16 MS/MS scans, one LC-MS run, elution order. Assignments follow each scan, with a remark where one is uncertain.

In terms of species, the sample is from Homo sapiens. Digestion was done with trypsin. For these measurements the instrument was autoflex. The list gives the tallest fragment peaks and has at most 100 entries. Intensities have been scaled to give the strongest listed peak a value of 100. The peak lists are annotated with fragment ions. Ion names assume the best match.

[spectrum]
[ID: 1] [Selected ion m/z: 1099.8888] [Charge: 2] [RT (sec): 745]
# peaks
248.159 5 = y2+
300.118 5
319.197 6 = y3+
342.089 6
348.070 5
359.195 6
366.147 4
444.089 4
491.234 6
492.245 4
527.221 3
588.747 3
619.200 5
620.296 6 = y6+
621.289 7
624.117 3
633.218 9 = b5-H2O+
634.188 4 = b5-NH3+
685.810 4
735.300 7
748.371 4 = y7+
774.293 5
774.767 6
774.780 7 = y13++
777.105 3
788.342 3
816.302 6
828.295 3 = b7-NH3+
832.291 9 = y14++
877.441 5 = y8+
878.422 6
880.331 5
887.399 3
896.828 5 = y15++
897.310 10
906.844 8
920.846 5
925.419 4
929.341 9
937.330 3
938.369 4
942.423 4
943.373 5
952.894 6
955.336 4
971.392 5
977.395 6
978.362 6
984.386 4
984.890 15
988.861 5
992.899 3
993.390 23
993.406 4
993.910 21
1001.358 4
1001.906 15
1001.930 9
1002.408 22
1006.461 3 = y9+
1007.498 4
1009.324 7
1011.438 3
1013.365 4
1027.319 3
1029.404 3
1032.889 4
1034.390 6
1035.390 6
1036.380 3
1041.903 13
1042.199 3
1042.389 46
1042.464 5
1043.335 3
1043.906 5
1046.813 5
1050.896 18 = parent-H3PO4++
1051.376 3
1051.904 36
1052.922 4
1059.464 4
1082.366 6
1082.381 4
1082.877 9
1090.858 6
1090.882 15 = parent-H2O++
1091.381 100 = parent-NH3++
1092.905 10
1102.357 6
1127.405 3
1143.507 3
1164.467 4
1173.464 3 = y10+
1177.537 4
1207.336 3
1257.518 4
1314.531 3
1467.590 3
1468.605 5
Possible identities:
* QYDEDGHT(ph)S(ph)EEKEGDATK 0.85
* QY(ph)DEDGHTS(ph)EEKEGDATK 0.15
Theoretical neutral mass: 2197.7726 Da | Intensity explained: 27% | Observed mass: 2197.763 Da

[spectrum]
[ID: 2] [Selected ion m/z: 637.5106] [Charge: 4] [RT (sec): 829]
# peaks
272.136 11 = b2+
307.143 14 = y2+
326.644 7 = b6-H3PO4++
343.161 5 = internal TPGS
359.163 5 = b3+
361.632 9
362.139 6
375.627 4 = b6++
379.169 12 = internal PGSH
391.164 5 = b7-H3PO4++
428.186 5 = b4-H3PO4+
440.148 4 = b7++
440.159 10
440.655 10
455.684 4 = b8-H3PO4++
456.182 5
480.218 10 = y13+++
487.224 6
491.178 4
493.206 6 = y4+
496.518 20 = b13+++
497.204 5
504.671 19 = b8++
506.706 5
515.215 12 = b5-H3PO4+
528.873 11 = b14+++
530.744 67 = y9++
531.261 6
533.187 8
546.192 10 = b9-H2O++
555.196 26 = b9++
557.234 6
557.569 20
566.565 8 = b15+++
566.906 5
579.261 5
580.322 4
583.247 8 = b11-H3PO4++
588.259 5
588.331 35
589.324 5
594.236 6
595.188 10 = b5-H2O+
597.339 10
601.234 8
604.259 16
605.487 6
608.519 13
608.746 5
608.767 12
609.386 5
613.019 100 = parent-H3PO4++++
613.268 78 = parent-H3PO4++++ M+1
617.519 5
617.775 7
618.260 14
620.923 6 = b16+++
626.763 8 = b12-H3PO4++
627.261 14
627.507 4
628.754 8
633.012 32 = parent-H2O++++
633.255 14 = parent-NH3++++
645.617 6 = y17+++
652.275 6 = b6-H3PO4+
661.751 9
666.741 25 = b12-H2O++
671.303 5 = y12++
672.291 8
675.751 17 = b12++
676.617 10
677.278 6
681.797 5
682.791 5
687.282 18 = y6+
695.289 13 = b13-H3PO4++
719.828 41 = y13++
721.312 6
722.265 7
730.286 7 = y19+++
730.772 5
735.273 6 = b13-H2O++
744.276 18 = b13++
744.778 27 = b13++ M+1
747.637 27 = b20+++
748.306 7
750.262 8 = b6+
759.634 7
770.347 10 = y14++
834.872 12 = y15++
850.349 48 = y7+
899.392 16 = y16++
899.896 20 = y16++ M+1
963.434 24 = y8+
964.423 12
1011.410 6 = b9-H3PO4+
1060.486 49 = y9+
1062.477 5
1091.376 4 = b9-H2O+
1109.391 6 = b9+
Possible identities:
* RDSS(ph)SHEETPGSHPLYGHGEC(cam)K 0.55
* RDS(ph)SSHEETPGSHPLYGHGEC(cam)K 0.25
* RDSSS(ph)HEETPGSHPLYGHGEC(cam)K 0.15
Observed mass: 2546.013 Da

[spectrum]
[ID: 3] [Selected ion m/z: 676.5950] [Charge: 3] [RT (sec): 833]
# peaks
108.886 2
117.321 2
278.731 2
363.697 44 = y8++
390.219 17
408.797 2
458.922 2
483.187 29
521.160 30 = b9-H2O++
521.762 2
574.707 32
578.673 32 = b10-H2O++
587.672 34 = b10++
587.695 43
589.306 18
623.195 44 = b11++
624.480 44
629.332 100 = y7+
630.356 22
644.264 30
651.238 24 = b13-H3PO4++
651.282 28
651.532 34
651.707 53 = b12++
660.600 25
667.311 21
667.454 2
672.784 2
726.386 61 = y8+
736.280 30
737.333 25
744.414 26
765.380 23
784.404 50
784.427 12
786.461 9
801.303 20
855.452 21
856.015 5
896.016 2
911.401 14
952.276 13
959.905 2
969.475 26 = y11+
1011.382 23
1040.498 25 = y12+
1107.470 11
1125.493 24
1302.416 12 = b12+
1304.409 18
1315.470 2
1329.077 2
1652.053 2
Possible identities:
* RHS(ph)S(ph)TGDSADAGPPAAGSAR 0.25
* RHS(ph)STGDS(ph)ADAGPPAAGSAR 0.20
* RHSS(ph)TGDS(ph)ADAGPPAAGSAR 0.15
* RHS(ph)ST(ph)GDSADAGPPAAGSAR 0.10
* other 0.30
Observed mass: 2026.763 Da

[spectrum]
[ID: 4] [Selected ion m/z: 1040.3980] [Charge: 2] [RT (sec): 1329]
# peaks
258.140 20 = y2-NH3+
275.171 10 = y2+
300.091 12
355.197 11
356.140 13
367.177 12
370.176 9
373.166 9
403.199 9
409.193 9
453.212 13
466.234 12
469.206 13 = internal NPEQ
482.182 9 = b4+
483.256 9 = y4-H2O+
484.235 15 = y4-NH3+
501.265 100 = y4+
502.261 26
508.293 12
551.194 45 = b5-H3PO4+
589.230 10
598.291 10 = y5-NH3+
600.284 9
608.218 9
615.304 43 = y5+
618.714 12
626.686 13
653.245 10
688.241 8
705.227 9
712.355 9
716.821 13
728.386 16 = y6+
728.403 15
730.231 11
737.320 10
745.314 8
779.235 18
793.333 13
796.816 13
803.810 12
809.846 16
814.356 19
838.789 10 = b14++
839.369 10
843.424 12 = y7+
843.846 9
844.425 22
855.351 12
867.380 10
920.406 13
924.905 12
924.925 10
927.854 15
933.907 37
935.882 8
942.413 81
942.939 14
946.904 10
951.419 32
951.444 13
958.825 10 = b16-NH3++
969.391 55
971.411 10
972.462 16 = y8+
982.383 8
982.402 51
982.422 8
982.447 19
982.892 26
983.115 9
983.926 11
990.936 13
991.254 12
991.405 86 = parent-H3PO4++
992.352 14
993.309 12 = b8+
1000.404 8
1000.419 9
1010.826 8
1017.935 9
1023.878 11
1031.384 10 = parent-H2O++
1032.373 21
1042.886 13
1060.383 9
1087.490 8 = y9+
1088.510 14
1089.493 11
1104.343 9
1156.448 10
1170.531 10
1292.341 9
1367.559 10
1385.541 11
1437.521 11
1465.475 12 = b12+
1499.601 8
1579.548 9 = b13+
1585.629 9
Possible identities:
* GRTS(ph)S(ph)TNEDEDLNPEQK 0.65
* GRT(ph)SS(ph)TNEDEDLNPEQK 0.20
* GRT(ph)S(ph)STNEDEDLNPEQK 0.05
Observed mass: 2078.781 Da

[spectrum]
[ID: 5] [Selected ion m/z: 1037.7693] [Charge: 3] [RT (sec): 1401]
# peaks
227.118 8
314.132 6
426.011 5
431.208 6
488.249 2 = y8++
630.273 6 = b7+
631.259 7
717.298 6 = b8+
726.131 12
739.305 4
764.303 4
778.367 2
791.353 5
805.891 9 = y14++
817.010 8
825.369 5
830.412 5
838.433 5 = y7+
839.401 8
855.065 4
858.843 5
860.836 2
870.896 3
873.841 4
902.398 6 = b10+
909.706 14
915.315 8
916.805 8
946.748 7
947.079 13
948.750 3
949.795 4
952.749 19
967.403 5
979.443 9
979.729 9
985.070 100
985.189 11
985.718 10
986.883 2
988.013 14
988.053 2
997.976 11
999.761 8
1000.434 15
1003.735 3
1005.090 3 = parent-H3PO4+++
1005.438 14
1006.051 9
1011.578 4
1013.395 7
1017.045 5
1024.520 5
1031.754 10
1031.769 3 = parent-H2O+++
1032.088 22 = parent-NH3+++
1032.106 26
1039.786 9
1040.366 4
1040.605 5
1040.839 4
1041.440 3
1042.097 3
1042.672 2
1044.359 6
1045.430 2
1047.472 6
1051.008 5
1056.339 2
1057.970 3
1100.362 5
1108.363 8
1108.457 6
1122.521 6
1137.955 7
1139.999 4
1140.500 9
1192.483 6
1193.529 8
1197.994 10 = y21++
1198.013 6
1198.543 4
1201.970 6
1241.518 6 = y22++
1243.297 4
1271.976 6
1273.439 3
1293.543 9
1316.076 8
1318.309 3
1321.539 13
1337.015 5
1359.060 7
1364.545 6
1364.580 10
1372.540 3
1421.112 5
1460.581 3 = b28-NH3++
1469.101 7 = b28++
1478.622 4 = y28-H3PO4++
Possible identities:
* GTPESGTSGQSS(ph)DTESGYLQSHPQHSVDR 0.25
* GTPESGTSGQS(ph)SDTESGYLQSHPQHSVDR 0.20
* GTPESGTSGQSSDTESGY(ph)LQSHPQHSVDR 0.15
* GTPESGTSGQSSDTESGYLQS(ph)HPQHSVDR 0.10
* other 0.30
Observed mass: 3110.286 Da

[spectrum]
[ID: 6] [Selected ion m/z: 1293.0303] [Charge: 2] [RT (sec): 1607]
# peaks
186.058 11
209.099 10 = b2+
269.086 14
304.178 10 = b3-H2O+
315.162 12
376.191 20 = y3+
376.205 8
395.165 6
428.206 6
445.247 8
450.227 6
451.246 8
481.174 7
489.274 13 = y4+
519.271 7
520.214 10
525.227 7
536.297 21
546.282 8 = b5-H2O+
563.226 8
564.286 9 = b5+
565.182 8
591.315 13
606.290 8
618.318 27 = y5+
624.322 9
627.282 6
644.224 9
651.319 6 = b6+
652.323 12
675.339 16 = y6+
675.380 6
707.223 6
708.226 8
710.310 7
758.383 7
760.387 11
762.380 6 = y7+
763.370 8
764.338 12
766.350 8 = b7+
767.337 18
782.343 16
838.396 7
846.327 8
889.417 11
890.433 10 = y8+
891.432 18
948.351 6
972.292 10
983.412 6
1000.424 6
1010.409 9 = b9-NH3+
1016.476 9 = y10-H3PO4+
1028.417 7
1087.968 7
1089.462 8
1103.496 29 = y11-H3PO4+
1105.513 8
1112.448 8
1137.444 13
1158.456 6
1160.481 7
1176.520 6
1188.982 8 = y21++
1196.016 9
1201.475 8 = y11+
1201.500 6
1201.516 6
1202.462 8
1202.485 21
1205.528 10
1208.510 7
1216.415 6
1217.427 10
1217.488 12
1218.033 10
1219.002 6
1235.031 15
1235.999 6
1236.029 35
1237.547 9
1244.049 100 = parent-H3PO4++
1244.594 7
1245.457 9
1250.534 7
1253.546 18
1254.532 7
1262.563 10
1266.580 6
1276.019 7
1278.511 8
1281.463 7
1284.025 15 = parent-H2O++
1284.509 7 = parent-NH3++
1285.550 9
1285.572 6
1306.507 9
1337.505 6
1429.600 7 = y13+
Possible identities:
* HALQNSDC(cam)TELDSGS(ph)QSGELSNR 0.75
* HALQNSDC(cam)TELDS(ph)GSQSGELSNR 0.20
Observed mass: 2584.046 Da

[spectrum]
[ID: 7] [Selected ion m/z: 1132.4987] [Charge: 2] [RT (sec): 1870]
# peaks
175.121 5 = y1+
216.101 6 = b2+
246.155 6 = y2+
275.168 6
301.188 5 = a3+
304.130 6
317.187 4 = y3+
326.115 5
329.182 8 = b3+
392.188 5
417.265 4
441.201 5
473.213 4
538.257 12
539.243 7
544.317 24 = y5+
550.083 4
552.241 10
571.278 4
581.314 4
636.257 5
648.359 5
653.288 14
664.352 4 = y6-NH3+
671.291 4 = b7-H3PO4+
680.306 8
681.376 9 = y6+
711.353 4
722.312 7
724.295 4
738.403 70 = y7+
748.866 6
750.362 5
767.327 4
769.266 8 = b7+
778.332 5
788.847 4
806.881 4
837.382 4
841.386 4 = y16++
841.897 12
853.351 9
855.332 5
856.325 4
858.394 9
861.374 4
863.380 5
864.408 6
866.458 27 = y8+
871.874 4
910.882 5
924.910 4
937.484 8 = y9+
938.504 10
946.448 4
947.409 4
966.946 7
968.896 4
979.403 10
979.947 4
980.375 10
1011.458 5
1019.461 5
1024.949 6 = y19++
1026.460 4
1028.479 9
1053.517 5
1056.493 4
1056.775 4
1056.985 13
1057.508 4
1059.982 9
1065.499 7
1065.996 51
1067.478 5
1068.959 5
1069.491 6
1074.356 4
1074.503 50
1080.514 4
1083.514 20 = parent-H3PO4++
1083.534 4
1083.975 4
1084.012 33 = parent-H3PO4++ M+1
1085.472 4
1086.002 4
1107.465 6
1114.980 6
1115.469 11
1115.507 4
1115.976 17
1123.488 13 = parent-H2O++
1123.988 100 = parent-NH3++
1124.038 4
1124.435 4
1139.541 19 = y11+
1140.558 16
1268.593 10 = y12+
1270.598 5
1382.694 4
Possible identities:
* QSLS(ph)SADNLESDAQGHQVAAR 0.50
* QSLSS(ph)ADNLESDAQGHQVAAR 0.45
Observed mass: 2262.983 Da

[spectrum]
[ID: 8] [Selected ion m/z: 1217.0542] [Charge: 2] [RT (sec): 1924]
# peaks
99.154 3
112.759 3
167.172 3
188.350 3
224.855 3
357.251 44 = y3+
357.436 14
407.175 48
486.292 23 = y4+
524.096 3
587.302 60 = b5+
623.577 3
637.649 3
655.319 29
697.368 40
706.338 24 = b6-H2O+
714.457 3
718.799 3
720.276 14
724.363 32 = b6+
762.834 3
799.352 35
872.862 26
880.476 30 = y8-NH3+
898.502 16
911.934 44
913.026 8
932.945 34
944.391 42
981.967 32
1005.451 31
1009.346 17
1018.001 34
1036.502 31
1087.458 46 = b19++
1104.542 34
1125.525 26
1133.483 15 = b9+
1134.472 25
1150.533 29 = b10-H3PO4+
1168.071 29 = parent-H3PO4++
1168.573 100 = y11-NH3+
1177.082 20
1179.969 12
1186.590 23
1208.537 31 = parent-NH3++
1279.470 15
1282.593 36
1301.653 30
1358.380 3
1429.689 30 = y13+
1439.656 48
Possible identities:
* ISEKEHS(ph)LEDNSSPNSLEPLK 0.85
* ISEKEHSLEDNSS(ph)PNSLEPLK 0.05
Theoretical neutral mass: 2432.1108 Da | Intensity explained: 38% | Observed mass: 2432.094 Da

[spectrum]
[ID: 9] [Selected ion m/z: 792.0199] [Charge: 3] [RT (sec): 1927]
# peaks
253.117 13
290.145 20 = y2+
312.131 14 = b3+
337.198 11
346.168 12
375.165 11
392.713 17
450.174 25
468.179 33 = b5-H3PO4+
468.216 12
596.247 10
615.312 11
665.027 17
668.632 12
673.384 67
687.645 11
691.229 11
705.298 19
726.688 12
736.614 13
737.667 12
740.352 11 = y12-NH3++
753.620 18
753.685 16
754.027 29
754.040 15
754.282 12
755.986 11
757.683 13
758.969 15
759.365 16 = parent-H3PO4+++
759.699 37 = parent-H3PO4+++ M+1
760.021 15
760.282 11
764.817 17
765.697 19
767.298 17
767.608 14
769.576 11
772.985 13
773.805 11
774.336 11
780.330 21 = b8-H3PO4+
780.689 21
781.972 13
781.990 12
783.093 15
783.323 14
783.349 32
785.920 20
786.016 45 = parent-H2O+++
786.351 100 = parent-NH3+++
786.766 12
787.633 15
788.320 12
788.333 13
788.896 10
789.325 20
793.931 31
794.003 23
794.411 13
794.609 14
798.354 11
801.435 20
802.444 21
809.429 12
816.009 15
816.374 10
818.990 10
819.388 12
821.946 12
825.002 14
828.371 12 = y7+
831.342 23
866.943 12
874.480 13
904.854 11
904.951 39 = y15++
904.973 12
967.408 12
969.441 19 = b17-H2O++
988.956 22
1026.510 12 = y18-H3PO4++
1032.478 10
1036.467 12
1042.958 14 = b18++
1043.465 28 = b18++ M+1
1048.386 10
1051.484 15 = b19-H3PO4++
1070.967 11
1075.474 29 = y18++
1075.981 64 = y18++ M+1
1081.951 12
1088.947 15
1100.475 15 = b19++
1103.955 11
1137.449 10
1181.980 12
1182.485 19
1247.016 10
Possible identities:
* SHSSS(ph)PQSVLWNRPQPSEDR 0.70
* SHSS(ph)SPQSVLWNRPQPSEDR 0.10
* other 0.20
Observed mass: 2373.038 Da

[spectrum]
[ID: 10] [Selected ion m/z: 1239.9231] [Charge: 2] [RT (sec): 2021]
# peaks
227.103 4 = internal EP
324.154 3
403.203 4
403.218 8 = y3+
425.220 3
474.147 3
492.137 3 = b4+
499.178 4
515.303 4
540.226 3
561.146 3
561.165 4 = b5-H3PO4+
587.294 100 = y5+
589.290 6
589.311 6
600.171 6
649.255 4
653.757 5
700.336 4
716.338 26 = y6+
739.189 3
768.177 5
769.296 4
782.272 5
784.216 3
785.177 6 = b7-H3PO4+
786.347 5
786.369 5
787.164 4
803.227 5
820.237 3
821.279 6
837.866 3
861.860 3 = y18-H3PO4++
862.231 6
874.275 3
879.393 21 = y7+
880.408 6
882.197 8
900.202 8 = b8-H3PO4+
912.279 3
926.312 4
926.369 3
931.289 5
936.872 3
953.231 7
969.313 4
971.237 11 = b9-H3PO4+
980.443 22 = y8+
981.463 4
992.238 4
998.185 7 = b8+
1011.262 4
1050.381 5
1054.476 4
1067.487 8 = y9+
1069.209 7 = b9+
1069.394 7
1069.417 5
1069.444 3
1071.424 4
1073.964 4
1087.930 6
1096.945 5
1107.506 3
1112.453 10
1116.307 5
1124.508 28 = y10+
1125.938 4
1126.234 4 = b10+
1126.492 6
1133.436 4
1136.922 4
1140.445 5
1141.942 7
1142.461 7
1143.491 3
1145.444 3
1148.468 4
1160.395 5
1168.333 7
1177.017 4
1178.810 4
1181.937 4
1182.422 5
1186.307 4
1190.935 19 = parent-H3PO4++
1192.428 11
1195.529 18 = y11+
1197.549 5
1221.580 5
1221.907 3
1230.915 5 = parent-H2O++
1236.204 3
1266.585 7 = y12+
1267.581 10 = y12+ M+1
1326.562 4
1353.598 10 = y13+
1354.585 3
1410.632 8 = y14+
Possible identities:
* EDSC(cam)S(ph)GS(ph)DAGSAAGSTYEPSPMR 0.85
* EDS(ph)C(cam)SGS(ph)DAGSAAGSTYEPSPMR 0.10
Theoretical neutral mass: 2477.8390 Da | Intensity explained: 50% | Observed mass: 2477.832 Da

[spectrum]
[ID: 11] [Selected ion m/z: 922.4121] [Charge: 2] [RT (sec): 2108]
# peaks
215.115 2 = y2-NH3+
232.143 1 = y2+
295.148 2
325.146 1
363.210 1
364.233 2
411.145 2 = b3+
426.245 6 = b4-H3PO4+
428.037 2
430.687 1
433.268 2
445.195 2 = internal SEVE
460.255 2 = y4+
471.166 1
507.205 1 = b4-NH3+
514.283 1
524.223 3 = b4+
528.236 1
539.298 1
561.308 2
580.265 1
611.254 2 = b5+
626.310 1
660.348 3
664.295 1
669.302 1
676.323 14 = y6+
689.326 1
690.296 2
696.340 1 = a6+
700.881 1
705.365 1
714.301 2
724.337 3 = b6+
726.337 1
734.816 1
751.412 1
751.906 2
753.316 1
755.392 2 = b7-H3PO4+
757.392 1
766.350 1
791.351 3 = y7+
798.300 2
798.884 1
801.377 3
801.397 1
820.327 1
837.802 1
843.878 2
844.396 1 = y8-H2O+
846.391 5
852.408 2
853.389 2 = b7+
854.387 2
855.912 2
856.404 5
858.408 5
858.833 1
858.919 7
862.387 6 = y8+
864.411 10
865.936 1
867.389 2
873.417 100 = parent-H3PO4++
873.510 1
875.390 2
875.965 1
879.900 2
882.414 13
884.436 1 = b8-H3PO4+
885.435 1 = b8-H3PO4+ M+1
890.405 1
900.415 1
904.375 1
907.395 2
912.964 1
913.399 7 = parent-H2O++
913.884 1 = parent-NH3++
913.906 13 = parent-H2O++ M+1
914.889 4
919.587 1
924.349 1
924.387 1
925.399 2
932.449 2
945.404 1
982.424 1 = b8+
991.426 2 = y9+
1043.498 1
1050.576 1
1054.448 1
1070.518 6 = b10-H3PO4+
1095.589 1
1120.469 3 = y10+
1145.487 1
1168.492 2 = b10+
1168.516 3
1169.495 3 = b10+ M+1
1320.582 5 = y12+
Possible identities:
* RS(ph)SLSLEEADSEVEGR 0.65
* RSS(ph)LSLEEADSEVEGR 0.35
Observed mass: 1842.810 Da

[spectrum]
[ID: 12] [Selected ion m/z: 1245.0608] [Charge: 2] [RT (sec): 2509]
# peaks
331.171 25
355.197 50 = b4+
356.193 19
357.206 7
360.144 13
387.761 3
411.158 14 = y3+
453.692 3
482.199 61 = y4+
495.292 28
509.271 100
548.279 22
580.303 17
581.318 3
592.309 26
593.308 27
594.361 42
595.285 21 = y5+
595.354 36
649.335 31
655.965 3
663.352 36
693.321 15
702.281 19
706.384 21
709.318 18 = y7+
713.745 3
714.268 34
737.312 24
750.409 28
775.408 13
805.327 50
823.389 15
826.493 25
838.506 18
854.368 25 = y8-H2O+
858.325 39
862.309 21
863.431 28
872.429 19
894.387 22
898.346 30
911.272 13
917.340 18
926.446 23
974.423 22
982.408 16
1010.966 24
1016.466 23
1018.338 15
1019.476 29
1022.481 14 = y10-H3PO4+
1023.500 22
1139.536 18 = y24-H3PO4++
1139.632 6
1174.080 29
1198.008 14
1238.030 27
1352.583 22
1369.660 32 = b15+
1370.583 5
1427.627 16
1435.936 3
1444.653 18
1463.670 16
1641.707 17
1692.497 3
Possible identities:
* IPGSPAVTAASSNTDM(ox)TYGGLAS(ph)PK 0.90
Theoretical neutral mass: 2488.1193 Da | Intensity explained: 17% | Observed mass: 2488.107 Da

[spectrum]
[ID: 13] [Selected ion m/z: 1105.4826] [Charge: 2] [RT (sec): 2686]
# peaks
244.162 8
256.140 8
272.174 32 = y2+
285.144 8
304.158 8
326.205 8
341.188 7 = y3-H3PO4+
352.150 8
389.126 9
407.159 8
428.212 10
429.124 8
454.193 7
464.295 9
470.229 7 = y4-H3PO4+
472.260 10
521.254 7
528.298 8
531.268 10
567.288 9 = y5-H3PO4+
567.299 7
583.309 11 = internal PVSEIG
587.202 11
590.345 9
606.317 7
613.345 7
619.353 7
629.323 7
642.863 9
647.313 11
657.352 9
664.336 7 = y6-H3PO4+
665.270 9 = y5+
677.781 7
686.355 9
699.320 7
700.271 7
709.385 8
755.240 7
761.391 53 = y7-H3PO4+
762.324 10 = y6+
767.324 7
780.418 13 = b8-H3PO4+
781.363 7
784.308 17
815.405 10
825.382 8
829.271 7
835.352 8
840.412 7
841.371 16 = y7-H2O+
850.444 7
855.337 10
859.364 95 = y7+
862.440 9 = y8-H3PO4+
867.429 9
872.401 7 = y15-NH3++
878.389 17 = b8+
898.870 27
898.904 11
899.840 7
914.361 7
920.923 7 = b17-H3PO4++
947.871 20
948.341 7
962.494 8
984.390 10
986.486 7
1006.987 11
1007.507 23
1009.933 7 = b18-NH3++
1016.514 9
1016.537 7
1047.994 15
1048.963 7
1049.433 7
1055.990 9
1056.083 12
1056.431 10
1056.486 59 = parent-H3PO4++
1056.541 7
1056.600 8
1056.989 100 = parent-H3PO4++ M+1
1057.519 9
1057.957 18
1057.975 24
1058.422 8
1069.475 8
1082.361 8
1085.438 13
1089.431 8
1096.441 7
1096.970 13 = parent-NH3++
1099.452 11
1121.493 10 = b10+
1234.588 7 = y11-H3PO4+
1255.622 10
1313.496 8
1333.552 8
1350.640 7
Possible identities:
* KGS(ph)PVSEIGWETPPPES(ph)PR 0.70
* KGSPVS(ph)EIGWETPPPES(ph)PR 0.30
Observed mass: 2208.951 Da

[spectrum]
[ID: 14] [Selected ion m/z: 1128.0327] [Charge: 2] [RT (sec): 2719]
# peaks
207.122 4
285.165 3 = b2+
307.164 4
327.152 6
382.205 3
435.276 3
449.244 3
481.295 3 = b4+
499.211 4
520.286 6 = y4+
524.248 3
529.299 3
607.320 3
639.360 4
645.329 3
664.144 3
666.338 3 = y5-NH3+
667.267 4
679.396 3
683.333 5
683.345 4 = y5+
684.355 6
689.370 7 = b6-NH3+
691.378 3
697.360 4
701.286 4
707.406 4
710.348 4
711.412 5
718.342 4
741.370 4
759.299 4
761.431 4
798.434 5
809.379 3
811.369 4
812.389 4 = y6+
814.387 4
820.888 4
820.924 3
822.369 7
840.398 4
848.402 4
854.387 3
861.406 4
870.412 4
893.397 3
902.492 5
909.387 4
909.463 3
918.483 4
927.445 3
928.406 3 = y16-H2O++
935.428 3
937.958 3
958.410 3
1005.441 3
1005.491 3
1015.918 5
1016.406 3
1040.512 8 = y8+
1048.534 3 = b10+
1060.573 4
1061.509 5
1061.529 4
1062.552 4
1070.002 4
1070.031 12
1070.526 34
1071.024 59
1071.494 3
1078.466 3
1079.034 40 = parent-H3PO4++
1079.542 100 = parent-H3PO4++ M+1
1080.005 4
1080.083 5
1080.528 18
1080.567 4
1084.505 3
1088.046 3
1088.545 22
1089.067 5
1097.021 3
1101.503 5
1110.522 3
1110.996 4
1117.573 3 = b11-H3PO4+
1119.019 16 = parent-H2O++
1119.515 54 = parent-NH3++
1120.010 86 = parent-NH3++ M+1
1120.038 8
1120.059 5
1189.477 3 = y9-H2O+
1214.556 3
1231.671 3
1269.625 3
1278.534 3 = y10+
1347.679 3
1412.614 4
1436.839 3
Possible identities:
* QRPVPQPSSAS(ph)LDEYTLMR 0.85
* other 0.15
Theoretical neutral mass: 2254.0453 Da | Intensity explained: 44% | Observed mass: 2254.051 Da

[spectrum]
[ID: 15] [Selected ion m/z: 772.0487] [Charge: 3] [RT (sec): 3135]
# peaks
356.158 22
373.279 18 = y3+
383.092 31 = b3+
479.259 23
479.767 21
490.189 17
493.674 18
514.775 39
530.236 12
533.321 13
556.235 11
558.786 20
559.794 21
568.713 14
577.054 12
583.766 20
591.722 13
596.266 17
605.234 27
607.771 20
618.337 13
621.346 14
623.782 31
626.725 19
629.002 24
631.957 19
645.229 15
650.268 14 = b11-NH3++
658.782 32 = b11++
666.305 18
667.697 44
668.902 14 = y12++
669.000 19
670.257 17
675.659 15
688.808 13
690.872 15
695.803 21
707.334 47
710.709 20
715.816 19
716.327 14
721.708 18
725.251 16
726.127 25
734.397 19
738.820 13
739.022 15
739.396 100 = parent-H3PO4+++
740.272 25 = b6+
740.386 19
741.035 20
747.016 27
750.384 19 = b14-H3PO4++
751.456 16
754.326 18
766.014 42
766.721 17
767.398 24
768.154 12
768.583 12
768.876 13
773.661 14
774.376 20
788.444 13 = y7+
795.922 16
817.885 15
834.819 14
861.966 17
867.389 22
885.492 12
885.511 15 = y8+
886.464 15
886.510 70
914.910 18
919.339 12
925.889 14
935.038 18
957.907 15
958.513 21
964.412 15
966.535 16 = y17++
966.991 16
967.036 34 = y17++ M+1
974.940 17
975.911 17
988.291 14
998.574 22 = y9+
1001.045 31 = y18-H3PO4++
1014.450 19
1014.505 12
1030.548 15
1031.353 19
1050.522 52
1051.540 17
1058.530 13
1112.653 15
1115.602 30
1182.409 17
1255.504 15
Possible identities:
* SQS(ph)PLM(ox)THPQILPATQDILK 0.75
* S(ph)QSPLM(ox)THPQILPATQDILK 0.15
Observed mass: 2313.124 Da

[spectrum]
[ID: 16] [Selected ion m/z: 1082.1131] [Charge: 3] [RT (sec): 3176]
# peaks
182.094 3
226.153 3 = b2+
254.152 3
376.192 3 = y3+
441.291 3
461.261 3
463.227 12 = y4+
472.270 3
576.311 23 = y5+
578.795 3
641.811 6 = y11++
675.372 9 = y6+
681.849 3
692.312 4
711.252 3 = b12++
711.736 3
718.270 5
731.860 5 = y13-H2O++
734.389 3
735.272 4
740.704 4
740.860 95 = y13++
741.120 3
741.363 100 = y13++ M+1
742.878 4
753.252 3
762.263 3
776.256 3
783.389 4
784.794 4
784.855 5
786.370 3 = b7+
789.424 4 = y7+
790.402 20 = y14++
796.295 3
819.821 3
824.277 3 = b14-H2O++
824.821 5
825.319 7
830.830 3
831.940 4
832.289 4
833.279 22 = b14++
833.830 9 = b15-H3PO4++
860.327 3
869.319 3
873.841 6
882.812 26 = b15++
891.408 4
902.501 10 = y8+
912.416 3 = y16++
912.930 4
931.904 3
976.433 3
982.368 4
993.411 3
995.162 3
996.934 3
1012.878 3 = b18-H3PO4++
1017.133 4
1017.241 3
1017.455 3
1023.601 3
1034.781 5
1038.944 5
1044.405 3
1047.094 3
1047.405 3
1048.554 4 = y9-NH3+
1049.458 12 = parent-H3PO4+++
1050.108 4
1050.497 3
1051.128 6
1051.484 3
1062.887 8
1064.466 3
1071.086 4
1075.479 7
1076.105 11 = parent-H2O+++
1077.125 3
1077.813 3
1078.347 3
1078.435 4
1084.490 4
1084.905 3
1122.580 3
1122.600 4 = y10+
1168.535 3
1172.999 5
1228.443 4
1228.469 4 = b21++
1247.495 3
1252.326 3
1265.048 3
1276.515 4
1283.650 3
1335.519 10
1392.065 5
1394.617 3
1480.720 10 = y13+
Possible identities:
* KPSTDEQTS(ph)S(ph)AEEDVPTC(cam)GYLNVLSNSR 0.25
* KPSTDEQT(ph)SS(ph)AEEDVPTC(cam)GYLNVLSNSR 0.15
* KPSTDEQT(ph)S(ph)SAEEDVPTC(cam)GYLNVLSNSR 0.15
* KPS(ph)TDEQTSS(ph)AEEDVPTC(cam)GYLNVLSNSR 0.10
* other 0.35
Observed mass: 3243.317 Da